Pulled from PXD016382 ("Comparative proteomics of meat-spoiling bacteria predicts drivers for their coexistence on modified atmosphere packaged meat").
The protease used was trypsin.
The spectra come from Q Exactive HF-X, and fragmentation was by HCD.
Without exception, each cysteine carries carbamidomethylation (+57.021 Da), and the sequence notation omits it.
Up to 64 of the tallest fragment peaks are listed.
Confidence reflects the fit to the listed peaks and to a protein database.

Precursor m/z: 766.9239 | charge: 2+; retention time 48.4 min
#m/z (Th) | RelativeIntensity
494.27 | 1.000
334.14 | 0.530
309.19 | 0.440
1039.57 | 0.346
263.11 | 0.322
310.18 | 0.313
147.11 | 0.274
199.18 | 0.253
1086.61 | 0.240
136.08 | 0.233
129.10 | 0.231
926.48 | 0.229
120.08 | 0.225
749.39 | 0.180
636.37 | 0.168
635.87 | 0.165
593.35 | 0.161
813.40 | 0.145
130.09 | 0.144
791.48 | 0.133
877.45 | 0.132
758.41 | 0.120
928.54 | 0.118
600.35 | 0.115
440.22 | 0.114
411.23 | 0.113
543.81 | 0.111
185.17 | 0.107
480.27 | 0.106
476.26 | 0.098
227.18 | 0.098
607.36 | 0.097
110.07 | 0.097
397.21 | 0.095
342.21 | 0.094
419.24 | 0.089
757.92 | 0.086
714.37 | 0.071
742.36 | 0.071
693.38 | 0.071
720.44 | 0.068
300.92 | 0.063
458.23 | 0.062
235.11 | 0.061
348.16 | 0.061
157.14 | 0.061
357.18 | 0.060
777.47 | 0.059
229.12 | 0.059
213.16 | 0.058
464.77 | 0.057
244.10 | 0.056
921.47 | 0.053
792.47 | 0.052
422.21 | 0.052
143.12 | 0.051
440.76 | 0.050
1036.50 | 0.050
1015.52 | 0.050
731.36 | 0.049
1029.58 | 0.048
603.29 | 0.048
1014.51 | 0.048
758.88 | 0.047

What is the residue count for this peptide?
A total of 14 residues.

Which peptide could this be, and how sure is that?
FDAIGTHALIPSYK
Reliability: 90%

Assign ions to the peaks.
[(494.27, "y4+"), (334.14, "b3+"), (1039.57, "b10+"), (263.11, "b2+"), (310.18, "y2+"), (147.11, "y1+"), (199.18, "internal LI-CO"), (1086.61, "y10+"), (136.08, "Y immonium"), (129.10, "y1-H2O+"), (926.48, "b9+"), (120.08, "F immonium"), (636.37, "y12++ M+1"), (635.87, "y12++"), (813.40, "b8+"), (130.09, "y1-NH3+"), (791.48, "y7+"), (758.41, "precursor-NH3++"), (928.54, "y8+"), (600.35, "y11++"), (543.81, "y10++"), (476.26, "y4-H2O+"), (227.18, "internal LI"), (607.36, "y5+"), (110.07, "H immonium"), (397.21, "y3+"), (757.92, "precursor-H2O++"), (742.36, "b7+"), (693.38, "y13++"), (720.44, "y6+"), (235.11, "a2+"), (348.16, "internal PSY"), (357.18, "internal DAIG"), (464.77, "y8++"), (1029.58, "y9+")]

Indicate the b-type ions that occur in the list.
b2, b3, b7, b8, b9 and b10.

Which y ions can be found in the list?
y1, y2, y3, y4, y5, y6, y7, y8, y9, y10, y11, y12 and y13.